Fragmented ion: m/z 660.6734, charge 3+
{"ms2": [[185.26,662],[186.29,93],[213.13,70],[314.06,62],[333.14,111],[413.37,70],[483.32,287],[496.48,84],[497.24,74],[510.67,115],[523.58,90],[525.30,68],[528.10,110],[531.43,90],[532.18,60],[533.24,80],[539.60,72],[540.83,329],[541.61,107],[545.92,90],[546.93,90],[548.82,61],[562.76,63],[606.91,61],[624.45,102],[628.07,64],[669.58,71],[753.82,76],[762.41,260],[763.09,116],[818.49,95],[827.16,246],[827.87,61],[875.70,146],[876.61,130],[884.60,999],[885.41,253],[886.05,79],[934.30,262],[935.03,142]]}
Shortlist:
  LVDESVNSQLRDKYGEK (secure, 99%)
PTMs: none
Monoisotopic mass: 1978.9960 Da
Cleavages seen: 7 of 16
Residues whose order the peaks leave open: S5-V6, N7-D12, K13-Y14, G15-K17
Fragment matches: 333.14 (y(3)) | 624.45 (y(5)) | 669.58 (y(11)++) | 762.41 (y(13)++) | 827.16 (y(14)++) | 884.60 (y(15)++) | 934.30 (y(16)++) | 213.13 (b(2)) | 875.70 (y(15)-H2O++) | 185.26 (a(2)) | 496.48 (y(4) or y(8)-NH3++)

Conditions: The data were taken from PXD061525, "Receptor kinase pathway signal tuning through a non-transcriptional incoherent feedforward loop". Organism of origin: Arabidopsis thaliana. Conditions of this sample: treatment: CLE45 peptide; material: seedlings; dose: 20 nM; time: 2 h treatment; extract: anti-GFP immunoprecipitate, MAKR5 gel band 60-100 kDa. Digested with trypsin. Instrument | Orbitrap Fusion. Fragment m/z values are accurate only to about 0.5.